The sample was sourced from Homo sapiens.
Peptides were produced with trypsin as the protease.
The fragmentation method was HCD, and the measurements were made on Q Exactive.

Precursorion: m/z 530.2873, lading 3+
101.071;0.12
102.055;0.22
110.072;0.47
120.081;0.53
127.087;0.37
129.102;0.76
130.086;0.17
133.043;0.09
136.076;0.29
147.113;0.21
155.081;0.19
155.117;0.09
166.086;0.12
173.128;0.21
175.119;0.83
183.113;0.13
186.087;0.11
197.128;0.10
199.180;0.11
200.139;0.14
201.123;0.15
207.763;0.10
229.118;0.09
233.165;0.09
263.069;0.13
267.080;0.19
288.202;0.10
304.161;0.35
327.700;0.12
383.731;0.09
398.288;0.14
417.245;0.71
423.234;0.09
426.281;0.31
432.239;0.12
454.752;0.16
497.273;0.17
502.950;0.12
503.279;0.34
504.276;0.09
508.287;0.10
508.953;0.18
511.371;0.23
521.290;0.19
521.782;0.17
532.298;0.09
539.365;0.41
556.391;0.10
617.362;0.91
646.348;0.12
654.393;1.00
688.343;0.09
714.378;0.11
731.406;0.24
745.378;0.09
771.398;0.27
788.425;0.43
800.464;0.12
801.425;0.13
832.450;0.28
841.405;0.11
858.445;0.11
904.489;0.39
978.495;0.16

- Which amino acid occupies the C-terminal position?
  That is arginine (R).

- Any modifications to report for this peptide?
  Yes, as follows: oxidation on M7.

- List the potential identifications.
  IRGVIDM(ox)GNSLIER
Probability correct: 99%
Competing matches: none in contention

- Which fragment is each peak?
  102.055 is Imm-E | 127.087 is b(2)-NH3^2 | 173.128 is int(SL-CO) | 175.119 is y(1) | 183.113 is int(SL-H2O) | 201.123 is int(SL) | 229.118 is int(ID) | 263.069 is int(DM(ox)) | 304.161 is y(2) | 327.700 is b(6)^2 | 398.288 is a(4) | 417.245 is y(3) | 426.281 is b(4) | 508.953 is precursor-CH4SO^3 | 511.371 is a(5) | 539.365 is b(5) | 617.362 is y(5) | 654.393 is b(6) | 714.378 is y(6)-NH3 | 731.406 is y(6) | 771.398 is y(7)-NH3 | 788.425 is y(7) | 801.425 is b(7) | 858.445 is b(8)

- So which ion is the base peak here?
  You are looking at b(6) at m/z 654.393, which corresponds to the first 6 residues (IRGVID), charge 1+.

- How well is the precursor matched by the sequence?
  The theoretical m/z is 530.2874, which gives an error of -0.1 ppm.

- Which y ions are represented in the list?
  y1, y2, y3, y5, y6 and y7.

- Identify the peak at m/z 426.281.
  Assignment for m/z 426.281: b(4), i.e. the first 4 residues (IRGV), charge 1+.